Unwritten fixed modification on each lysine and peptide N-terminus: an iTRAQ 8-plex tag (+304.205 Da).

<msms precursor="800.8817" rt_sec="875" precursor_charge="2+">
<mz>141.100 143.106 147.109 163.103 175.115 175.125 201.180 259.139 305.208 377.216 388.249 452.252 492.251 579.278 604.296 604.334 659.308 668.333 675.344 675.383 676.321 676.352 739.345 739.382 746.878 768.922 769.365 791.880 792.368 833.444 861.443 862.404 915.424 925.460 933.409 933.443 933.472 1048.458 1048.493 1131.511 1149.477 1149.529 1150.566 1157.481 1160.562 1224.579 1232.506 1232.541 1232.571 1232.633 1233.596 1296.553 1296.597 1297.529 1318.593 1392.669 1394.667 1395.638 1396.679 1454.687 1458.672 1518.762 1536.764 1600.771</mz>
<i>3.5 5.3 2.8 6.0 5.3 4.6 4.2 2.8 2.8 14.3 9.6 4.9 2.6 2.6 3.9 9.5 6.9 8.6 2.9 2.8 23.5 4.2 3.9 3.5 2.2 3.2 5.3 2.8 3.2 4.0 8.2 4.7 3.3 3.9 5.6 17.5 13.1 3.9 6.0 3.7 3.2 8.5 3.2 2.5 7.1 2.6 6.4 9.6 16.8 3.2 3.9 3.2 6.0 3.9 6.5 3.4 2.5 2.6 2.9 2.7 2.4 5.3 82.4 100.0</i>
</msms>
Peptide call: M[+15.9949]TDAWPSDTTR (confidence 0.99)
PTMs: oxidation on M1; Monoisotopic mass: 1599.7506 Da; Precursor error: -1.1 ppm; Bond coverage: 7 of 10; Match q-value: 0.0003; Source protein: Acetyl-CoA acetyltransferase (TEU_00575, A0A097QR40); Neutral mass: 1599.749 Da
Fragment annotation:
mz,ion
377.22,y3
579.28,y5
676.32,y6
862.40,y7
933.44,y8
1048.46,y9
1149.53,y10
452.25,b1
668.33,b3
259.14,y2-NH3
659.31,y6-NH3
915.42,y8-H2O
1131.51,y10-H2O
861.44,b5-CH4SO
1160.56,b8-CH4SO
791.88,precursor-H2O^2
792.37,precursor-NH3^2
1600.77,precursor

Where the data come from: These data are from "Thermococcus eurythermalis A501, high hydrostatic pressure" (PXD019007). The origin of the sample is Thermococcus eurythermalis. Sample details: strain: A501; material: cells; medium: Thermococcales rich medium; genome: CP008887-CP008888. Digestion enzyme: trypsin. Mass spectrometer: TripleTOF 5600.